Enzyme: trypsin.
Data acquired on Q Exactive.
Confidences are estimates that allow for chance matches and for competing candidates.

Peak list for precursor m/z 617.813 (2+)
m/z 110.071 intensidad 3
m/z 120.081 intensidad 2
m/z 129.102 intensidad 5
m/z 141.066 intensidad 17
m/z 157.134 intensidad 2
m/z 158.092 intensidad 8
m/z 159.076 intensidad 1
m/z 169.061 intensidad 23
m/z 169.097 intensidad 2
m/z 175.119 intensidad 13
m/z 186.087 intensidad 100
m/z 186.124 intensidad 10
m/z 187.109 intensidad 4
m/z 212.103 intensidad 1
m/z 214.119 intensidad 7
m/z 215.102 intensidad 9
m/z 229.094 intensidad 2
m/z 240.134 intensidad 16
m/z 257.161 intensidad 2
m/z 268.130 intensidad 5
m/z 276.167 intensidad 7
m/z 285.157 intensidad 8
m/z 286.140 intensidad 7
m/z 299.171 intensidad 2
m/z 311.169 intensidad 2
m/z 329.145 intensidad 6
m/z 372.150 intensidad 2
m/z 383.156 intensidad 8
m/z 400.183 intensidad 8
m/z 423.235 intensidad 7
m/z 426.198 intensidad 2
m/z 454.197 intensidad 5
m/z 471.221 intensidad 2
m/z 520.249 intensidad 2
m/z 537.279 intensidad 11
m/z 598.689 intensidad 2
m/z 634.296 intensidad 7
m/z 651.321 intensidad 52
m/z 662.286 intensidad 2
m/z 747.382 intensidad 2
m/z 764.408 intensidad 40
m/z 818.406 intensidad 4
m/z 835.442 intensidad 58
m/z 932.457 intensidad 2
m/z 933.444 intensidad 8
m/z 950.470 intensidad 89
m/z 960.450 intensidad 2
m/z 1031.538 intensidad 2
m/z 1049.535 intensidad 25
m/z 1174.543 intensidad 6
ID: ANVDAINNFTR 99%
Elemental formula: C52H83N17O18 | Calculated mass: 1233.6102 Da | Bond coverage: 9 of 10 | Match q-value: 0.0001 | Measured neutral mass: 1233.611 Da
Peak annotations: imm F at 120.081, a2 at 158.092, b2-NH3 at 169.061, y1 at 175.119, b2 at 186.087, internal NV-CO at 186.124, internal VD-CO at 187.109, internal NV at 214.119, internal VD at 215.102, internal NN at 229.094, a3 at 257.161, b3-NH3 at 268.130, y2 at 276.167, b3 at 285.157, internal VDA at 286.140, internal AIN at 299.171, internal NVD at 329.145, b4-NH3 at 383.156, b4 at 400.183, y3 at 423.235, b5-NH3 at 454.197, b5 at 471.221, y4-NH3 at 520.249, y4 at 537.279, y5-NH3 at 634.296, y5 at 651.321, y6-NH3 at 747.382, y6 at 764.408, y7 at 835.442, y8-H2O at 932.457, y8-NH3 at 933.444, y8 at 950.470, y9 at 1049.535